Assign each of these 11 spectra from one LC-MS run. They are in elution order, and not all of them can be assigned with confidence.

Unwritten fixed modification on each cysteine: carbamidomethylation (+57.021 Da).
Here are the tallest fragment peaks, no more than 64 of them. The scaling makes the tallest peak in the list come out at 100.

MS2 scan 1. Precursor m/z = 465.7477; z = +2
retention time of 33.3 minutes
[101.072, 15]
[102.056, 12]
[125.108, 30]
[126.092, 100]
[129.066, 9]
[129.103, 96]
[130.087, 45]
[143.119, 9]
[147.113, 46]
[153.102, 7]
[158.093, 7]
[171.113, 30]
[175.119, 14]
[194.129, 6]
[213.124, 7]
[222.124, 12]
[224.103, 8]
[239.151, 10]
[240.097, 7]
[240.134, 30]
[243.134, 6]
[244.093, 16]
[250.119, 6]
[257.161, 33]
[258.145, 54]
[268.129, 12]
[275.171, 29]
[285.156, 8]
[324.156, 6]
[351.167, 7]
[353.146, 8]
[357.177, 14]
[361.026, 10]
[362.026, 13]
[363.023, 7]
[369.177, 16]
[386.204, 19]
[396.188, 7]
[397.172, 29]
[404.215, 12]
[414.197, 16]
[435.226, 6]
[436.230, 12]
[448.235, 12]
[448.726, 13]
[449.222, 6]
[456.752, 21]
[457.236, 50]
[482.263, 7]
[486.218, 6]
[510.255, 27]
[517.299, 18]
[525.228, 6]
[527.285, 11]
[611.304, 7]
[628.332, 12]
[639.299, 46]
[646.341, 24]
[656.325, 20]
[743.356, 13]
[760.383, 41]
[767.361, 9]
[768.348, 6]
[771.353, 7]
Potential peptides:
- (ac)-KNELEQK	90%
Mods: acetylation on the N-terminus
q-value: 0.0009
Protein match: 26S proteasome non-ATPase regulatory subunit 14 (PSMD14, O00487)
What each peak is:
* 101.072 = imm Q
* 102.056 = imm E
* 129.103 = y1-H2O+
* 130.087 = y1-NH3+
* 143.119 = a1+
* 147.113 = y1+
* 171.113 = b1+
* 243.134 = internal EL
* 244.093 = internal NE
* 257.161 = a2+
* 258.145 = y2-NH3+
* 268.129 = b2-NH3+
* 275.171 = y2+
* 285.156 = b2+
* 357.177 = internal NEL
* 386.204 = a3+
* 396.188 = b3-H2O+
* 397.172 = b3-NH3+
* 404.215 = y3+
* 414.197 = b3+
* 457.236 = precursor-NH3++
* 486.218 = internal NELE
* 510.255 = b4-NH3+
* 517.299 = y4+
* 527.285 = b4+
* 628.332 = y5-H2O+
* 639.299 = b5-NH3+
* 646.341 = y5+
* 656.325 = b5+
* 743.356 = y6-NH3+
* 760.383 = y6+
* 767.361 = b6-NH3+

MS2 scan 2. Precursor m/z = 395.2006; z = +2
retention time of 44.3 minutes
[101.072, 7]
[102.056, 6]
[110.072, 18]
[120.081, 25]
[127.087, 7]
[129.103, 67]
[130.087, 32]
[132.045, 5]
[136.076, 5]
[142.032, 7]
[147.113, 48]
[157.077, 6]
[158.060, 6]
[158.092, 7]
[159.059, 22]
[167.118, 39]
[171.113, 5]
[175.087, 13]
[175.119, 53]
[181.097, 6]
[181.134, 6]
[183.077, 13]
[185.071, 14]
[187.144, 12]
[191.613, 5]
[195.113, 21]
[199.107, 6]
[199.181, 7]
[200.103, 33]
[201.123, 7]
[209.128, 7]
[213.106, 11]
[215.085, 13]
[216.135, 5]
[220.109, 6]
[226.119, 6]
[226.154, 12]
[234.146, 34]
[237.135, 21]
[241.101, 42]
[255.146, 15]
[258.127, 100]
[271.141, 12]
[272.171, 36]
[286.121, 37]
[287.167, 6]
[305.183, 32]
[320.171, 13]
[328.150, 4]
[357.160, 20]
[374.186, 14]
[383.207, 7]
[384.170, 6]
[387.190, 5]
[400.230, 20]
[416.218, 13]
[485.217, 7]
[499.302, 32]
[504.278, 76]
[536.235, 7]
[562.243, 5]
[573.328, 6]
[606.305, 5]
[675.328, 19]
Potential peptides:
- (+26)-CVAQASK	90%
Mods: an acetaldehyde adduct on the N-terminus
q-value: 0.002
Protein match: 26S proteasome non-ATPase regulatory subunit 11 (PSMD11, O00231)
What each peak is:
* 101.072 = imm Q
* 129.103 = y1-H2O+
* 130.087 = y1-NH3+
* 147.113 = y1+
* 159.059 = a1+
* 216.135 = y2-H2O+
* 234.146 = y2+
* 258.127 = a2+
* 271.141 = internal AQA
* 286.121 = b2+
* 305.183 = y3+
* 357.160 = b3+
* 416.218 = y4-NH3+
* 485.217 = b4+
* 504.278 = y5+

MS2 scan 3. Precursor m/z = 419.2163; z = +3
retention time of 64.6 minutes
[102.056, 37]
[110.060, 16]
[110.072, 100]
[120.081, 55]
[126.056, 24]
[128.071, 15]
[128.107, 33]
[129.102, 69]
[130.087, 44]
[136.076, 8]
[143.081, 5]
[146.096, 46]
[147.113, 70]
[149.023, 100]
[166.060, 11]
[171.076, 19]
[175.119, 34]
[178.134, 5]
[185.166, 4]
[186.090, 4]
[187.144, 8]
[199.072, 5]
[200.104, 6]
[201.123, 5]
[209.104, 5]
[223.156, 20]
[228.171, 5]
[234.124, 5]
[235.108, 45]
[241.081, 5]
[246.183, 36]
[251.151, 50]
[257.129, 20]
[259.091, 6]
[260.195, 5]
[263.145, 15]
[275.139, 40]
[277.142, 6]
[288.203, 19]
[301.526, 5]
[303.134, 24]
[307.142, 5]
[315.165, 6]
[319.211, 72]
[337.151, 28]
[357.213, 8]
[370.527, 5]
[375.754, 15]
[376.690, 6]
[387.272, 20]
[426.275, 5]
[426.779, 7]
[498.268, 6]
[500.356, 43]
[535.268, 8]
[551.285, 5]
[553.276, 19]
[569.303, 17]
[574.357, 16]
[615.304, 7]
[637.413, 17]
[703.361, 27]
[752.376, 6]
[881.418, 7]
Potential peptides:
- (+26)-EFLHAQEEVK	85%
Mods: an acetaldehyde adduct on the N-terminus
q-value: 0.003
Protein match: 26S proteasome regulatory subunit 6B (PSMC4, P43686)
What each peak is:
* 102.056 = imm E
* 110.072 = imm H
* 120.081 = imm F
* 128.071 = a1+
* 129.102 = y1-H2O+
* 130.087 = y1-NH3+
* 147.113 = y1+
* 228.171 = y2-H2O+
* 246.183 = y2+
* 275.139 = a2+
* 277.142 = b4++
* 303.134 = b2+
* 357.213 = y3-H2O+
* 376.690 = b6++
* 535.268 = b4-H2O+
* 553.276 = b4+
* 615.304 = y5-NH3+
* 703.361 = y6+
* 752.376 = b6+
* 881.418 = b7+

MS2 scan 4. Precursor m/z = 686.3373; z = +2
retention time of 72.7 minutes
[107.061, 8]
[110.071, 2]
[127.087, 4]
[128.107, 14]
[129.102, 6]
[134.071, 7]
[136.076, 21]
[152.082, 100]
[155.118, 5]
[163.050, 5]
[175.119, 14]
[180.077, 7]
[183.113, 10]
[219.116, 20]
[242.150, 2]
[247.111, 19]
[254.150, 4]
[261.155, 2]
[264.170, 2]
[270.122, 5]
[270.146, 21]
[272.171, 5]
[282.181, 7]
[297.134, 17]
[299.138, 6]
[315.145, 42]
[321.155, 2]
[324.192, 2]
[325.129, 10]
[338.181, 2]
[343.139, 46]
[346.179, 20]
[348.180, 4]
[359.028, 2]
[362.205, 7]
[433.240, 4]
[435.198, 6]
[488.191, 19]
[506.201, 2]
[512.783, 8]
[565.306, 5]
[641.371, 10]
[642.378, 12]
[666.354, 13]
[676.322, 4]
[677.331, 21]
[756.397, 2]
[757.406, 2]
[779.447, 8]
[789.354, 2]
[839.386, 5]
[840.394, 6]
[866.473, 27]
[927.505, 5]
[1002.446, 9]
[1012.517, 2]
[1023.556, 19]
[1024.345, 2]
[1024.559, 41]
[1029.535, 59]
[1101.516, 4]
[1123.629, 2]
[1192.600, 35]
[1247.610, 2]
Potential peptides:
- (ac)-HYYSITINYR	80%
What each peak is:
* 110.071 = imm H
* 136.076 = imm Y
* 152.082 = a1+
* 175.119 = y1+
* 180.077 = b1+
* 315.145 = a2+
* 321.155 = y2-NH3+
* 325.129 = b2-H2O+
* 338.181 = y2+
* 343.139 = b2+
* 435.198 = y3-NH3+
* 488.191 = b3-H2O+
* 506.201 = b3+
* 565.306 = y4+
* 666.354 = y5+
* 677.331 = precursor-H2O++
* 779.447 = y6+
* 789.354 = b6-H2O+
* 866.473 = y7+
* 1012.517 = y8-NH3+
* 1029.535 = y8+
* 1192.600 = y9+

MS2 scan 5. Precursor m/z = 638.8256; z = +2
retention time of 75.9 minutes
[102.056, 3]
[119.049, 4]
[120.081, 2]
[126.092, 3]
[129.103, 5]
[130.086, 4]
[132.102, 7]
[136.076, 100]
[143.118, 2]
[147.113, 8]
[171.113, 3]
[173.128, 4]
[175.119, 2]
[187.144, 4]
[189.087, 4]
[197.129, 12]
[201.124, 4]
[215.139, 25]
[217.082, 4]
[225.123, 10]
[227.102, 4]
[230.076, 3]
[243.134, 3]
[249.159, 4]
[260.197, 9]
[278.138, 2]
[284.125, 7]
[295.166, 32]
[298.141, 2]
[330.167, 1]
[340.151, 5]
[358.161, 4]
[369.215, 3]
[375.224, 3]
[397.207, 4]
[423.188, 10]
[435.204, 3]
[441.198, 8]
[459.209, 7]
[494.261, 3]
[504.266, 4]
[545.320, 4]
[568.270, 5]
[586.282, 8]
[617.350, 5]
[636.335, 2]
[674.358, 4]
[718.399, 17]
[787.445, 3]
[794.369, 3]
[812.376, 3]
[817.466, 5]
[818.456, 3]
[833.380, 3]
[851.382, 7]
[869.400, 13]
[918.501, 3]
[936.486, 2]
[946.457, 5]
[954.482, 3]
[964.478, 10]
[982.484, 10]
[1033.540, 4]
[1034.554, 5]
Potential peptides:
- (ac)-KQEGTPEGLYL	65%
What each peak is:
* 102.056 = imm E
* 132.102 = y1+
* 136.076 = imm Y
* 143.118 = a1+
* 171.113 = b1+
* 227.102 = internal PE
* 284.125 = internal PEG
* 295.166 = y2+
* 397.207 = internal PEGL
* 435.204 = b8++
* 568.270 = b5-H2O+
* 586.282 = b5+
* 794.369 = b7-H2O+
* 812.376 = b7+
* 851.382 = b8-H2O+
* 869.400 = b8+
* 964.478 = b9-H2O+
* 982.484 = b9+

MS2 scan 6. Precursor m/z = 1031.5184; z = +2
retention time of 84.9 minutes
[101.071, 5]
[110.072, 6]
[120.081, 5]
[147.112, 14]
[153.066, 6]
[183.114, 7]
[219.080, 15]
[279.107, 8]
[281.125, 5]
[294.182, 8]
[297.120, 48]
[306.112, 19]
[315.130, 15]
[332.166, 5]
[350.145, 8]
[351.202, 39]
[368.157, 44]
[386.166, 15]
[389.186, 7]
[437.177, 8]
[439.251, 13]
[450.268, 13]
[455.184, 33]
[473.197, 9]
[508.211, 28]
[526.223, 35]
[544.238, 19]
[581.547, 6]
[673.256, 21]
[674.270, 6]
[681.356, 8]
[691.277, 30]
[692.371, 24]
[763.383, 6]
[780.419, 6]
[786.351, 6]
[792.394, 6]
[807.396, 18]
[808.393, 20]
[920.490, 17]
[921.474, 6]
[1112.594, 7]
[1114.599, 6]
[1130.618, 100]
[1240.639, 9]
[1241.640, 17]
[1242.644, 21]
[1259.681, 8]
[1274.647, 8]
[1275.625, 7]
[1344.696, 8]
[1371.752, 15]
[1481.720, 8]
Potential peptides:
- (ac)-AGGSASAM(ox)LQPLLDNQVGFK	90%
Mods: acetylation on the N-terminus and oxidation on M8
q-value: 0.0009
Protein match: Proteasome subunit beta type-1 (PSMB1, P20618)
What each peak is:
* 101.071 = imm Q
* 120.081 = imm F
* 147.112 = y1+
* 153.066 = b2-H2O+
* 219.080 = internal AM(ox)
* 294.182 = y2+
* 297.120 = b4-H2O+
* 306.112 = internal SAM(ox)
* 315.130 = b4+
* 332.166 = internal AM(ox)L
* 351.202 = y3+
* 368.157 = b5-H2O+
* 386.166 = b5+
* 389.186 = internal M(ox)LQ
* 439.251 = internal PLLD
* 450.268 = y4+
* 455.184 = b6-H2O+
* 473.197 = b6+
* 526.223 = b7-H2O+
* 544.238 = b7+
* 673.256 = b8-H2O+
* 681.356 = internal PLLDNQ
* 691.277 = b8+
* 692.371 = y6+
* 786.351 = b9-H2O+
* 807.396 = y7+
* 920.490 = y8+
* 1112.594 = y10-H2O+
* 1130.618 = y10+
* 1241.640 = y11-NH3+
* 1242.644 = y11-NH3+ isotope
* 1371.752 = y12+

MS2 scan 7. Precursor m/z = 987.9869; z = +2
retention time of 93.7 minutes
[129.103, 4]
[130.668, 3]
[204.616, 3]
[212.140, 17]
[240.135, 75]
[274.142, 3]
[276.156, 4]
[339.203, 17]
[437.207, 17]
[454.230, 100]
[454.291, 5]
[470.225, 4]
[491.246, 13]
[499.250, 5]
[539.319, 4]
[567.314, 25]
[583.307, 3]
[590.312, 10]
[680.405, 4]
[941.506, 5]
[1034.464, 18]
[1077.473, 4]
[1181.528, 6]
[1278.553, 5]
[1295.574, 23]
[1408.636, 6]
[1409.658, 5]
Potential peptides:
- (+26)-VNVDIINFGEEEVNTEK	85%
Mods: an acetaldehyde adduct on the N-terminus
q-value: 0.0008
What each peak is:
* 129.103 = y1-H2O+
* 212.140 = a2+
* 240.135 = b2+
* 276.156 = y2+
* 339.203 = b3+
* 437.207 = b4-NH3+
* 454.230 = b4+
* 491.246 = y4+
* 539.319 = a5+
* 567.314 = b5+
* 590.312 = y5+
* 680.405 = b6+
* 941.506 = b8+
* 1034.464 = y9+
* 1181.528 = y10+
* 1278.553 = y11-NH3+
* 1295.574 = y11+

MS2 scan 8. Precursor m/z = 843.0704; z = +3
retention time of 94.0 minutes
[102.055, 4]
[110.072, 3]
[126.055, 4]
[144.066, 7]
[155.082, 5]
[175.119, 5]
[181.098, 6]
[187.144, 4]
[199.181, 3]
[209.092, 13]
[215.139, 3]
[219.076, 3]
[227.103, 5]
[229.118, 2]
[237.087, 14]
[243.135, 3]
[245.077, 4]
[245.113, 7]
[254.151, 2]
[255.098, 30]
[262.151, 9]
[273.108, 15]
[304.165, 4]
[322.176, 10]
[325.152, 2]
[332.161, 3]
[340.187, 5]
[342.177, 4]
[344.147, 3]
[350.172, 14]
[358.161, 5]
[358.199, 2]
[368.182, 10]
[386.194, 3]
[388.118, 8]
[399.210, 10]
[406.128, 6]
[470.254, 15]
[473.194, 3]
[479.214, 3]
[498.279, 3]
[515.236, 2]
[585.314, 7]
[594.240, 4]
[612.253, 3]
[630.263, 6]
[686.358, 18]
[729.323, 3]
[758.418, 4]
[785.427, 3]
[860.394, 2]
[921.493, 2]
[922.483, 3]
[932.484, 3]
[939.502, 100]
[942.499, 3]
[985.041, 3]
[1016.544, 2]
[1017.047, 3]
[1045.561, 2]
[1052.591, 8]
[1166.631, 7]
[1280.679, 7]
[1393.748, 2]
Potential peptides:
- (ac)-ETIEDVEEM(ox)LNNLPGVTSVHSR	90%
Mods: acetylation on the N-terminus and oxidation on M9
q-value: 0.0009
Protein match: 26S proteasome non-ATPase regulatory subunit 13 (PSMD13, Q9UNM6)
What each peak is:
* 102.055 = imm E
* 110.072 = imm H
* 144.066 = a1+
* 155.082 = internal PG
* 175.119 = y1+
* 187.144 = internal TI-CO
* 215.139 = internal TI
* 229.118 = internal VE
* 243.135 = internal IE
* 245.077 = internal ED
* 245.113 = a2+
* 254.151 = internal PGV
* 255.098 = b2-H2O+
* 262.151 = y2+
* 273.108 = b2+
* 342.177 = internal LNN
* 344.147 = internal EDV
* 358.161 = internal IED
* 358.199 = a3+
* 368.182 = b3-H2O+
* 386.194 = b3+
* 388.118 = internal EEM(ox)-H2O
* 399.210 = y3+
* 406.128 = internal EEM(ox)
* 470.254 = y9++
* 498.279 = y4+
* 515.236 = b4+
* 585.314 = y5+
* 612.253 = b5-H2O+
* 630.263 = b5+
* 686.358 = y6+
* 729.323 = b6+
* 785.427 = y7+
* 921.493 = y9-H2O+
* 922.483 = y9-NH3+
* 939.502 = y9+
* 1052.591 = y10+
* 1166.631 = y11+
* 1280.679 = y12+
* 1393.748 = y13+

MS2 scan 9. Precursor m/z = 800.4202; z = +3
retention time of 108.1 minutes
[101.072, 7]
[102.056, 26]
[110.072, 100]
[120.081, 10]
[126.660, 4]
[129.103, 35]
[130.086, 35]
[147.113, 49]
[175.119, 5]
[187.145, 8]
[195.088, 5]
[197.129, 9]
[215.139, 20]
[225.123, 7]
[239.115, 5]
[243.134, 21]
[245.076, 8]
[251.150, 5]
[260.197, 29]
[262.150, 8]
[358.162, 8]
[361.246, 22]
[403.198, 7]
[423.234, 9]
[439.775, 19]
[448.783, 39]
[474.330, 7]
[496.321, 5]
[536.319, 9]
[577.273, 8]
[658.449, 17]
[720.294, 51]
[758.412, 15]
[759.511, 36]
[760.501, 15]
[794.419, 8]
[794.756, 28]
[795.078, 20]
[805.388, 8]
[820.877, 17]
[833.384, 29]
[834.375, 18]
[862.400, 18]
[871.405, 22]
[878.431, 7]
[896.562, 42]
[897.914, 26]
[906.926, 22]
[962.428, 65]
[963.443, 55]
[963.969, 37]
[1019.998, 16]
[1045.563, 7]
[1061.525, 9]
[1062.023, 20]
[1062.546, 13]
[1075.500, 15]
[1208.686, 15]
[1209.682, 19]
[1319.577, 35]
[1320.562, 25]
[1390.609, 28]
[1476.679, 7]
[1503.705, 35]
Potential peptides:
- (ac)-RYNEDLELEDAIHTAILTLK	30%
What each peak is:
* 102.056 = imm E
* 110.072 = imm H
* 129.103 = y1-H2O+
* 130.086 = y1-NH3+
* 147.113 = y1+
* 187.145 = internal LT-CO
* 197.129 = internal LT-H2O
* 215.139 = internal LT
* 225.123 = internal LE-H2O
* 239.115 = internal HT
* 243.134 = internal LE
* 245.076 = internal ED
* 251.150 = internal IH
* 260.197 = y2+
* 358.162 = internal EDL
* 361.246 = y3+
* 423.234 = internal AIHT
* 439.775 = y8-H2O++
* 448.783 = y8++
* 474.330 = y4+
* 496.321 = y9-H2O++
* 658.449 = y6+
* 720.294 = b5+
* 759.511 = y7+
* 794.419 = precursor-H2O+++
* 794.756 = precursor-NH3+++
* 805.388 = a6+
* 820.877 = b13++
* 833.384 = b6+
* 862.400 = b14-H2O++
* 871.405 = b14++
* 896.562 = y8+
* 897.914 = b15-H2O++
* 906.926 = b15++
* 962.428 = b7+
* 1019.998 = b17++
* 1061.525 = b18-H2O++
* 1062.023 = b18-NH3++
* 1075.500 = b8+
* 1319.577 = b10+
* 1390.609 = b11+
* 1503.705 = b12+

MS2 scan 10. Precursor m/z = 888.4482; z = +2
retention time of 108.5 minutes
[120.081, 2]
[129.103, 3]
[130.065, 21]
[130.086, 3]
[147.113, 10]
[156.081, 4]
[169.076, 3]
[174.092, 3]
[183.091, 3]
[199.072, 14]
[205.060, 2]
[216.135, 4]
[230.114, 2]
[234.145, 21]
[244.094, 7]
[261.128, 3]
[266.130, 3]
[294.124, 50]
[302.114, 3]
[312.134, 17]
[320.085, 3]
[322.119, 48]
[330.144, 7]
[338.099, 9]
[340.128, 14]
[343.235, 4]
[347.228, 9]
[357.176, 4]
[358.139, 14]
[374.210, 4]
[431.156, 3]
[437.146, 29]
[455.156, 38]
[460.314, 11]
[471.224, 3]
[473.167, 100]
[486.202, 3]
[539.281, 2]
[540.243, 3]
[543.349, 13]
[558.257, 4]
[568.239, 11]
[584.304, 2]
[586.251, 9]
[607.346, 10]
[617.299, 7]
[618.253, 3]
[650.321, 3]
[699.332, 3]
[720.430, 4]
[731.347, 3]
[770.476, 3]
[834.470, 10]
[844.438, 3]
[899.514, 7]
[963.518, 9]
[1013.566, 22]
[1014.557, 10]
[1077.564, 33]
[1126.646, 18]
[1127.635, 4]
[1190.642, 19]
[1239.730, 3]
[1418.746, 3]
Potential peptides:
- (ac)-EWDLLNENIM(ox)LLSK	75%
What each peak is:
* 129.103 = y1-H2O+
* 130.086 = y1-NH3+
* 147.113 = y1+
* 216.135 = y2-H2O+
* 234.145 = y2+
* 244.094 = internal NE
* 261.128 = internal IM(ox)
* 302.114 = internal WD
* 330.144 = a2+
* 340.128 = b2-H2O+
* 347.228 = y3+
* 357.176 = internal LNE
* 358.139 = b2+
* 374.210 = internal IM(ox)L
* 455.156 = b3-H2O+
* 460.314 = y4+
* 473.167 = b3+
* 539.281 = y9++
* 543.349 = y5-CH4SO+
* 558.257 = a4+
* 568.239 = b4-H2O+
* 586.251 = b4+
* 607.346 = y5+
* 699.332 = b5+
* 720.430 = y6+
* 770.476 = y7-CH4SO+
* 834.470 = y7+
* 899.514 = y8-CH4SO+
* 963.518 = y8+
* 1013.566 = y9-CH4SO+
* 1077.564 = y9+
* 1126.646 = y10-CH4SO+
* 1190.642 = y10+
* 1239.730 = y11-CH4SO+
* 1418.746 = y12+

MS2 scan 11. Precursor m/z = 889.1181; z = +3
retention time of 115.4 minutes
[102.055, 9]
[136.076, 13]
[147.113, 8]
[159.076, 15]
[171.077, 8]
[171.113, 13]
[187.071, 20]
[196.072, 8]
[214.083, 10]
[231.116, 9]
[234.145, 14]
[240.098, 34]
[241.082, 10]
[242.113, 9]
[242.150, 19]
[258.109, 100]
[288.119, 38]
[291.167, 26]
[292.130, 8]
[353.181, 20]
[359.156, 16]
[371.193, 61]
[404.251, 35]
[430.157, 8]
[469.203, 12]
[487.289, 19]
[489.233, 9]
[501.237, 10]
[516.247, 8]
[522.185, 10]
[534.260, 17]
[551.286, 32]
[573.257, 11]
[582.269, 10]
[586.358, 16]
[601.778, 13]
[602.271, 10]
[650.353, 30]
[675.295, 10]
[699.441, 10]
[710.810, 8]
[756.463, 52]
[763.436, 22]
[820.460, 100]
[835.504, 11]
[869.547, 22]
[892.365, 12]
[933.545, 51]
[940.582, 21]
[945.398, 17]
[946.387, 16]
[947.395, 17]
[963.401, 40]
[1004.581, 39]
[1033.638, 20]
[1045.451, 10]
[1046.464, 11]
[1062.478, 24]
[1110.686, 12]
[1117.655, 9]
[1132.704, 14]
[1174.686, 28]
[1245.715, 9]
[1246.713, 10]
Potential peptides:
- (ac)-TNLYQDDAVTGEAAGLALGLVM(ox)LGSK	80%
What each peak is:
* 102.055 = imm E
* 136.076 = imm Y
* 147.113 = y1+
* 159.076 = internal TG
* 171.113 = internal AV
* 187.071 = internal DA
* 234.145 = y2+
* 240.098 = b2-H2O+
* 241.082 = b2-NH3+
* 242.150 = internal AGL
* 258.109 = b2+
* 288.119 = internal TGE
* 291.167 = y3+
* 292.130 = internal YQ
* 353.181 = b3-H2O+
* 359.156 = internal TGEA
* 371.193 = b3+
* 404.251 = y4+
* 430.157 = internal QDDA
* 487.289 = y5-CH4SO+
* 516.247 = b4-H2O+
* 522.185 = internal YQDD
* 534.260 = b4+
* 551.286 = y5+
* 586.358 = y6-CH4SO+
* 650.353 = y6+
* 699.441 = y7-CH4SO+
* 756.463 = y8-CH4SO+
* 763.436 = y7+
* 820.460 = y8+
* 869.547 = y9-CH4SO+
* 892.365 = b7+
* 933.545 = y9+
* 940.582 = y10-CH4SO+
* 945.398 = b8-H2O+
* 946.387 = b8-NH3+
* 947.395 = b8-NH3+ isotope
* 963.401 = b8+
* 1004.581 = y10+
* 1045.451 = b9-NH3+
* 1062.478 = b9+
* 1110.686 = y12-CH4SO+
* 1117.655 = y11+
* 1174.686 = y12+
* 1245.715 = y13+
* 1246.713 = y13+ isotope

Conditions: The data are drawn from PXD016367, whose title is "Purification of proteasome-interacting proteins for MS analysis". The sample originates from Homo sapiens. Formaldehyde cross-linking, lysis with bortezomib, anti-FLAG agarose pull-down, 3xFLAG peptide elution, decrosslinking in LDS buffer, short SDS-PAGE, in-gel trypsin digestion, LC-MS/MS on Q Exactive. Conditions of this sample: strain: HCT116; material: cells; genotype: PSMD6-EGFP-3xFLAG knock-in (homozygous); treatment: formaldehyde cross-linking 0.2%; extract: anti-FLAG pull-down, FLAG peptide elution. For digestion, trypsin was used. Note that the data were acquired on Q Exactive with HCD fragmentation.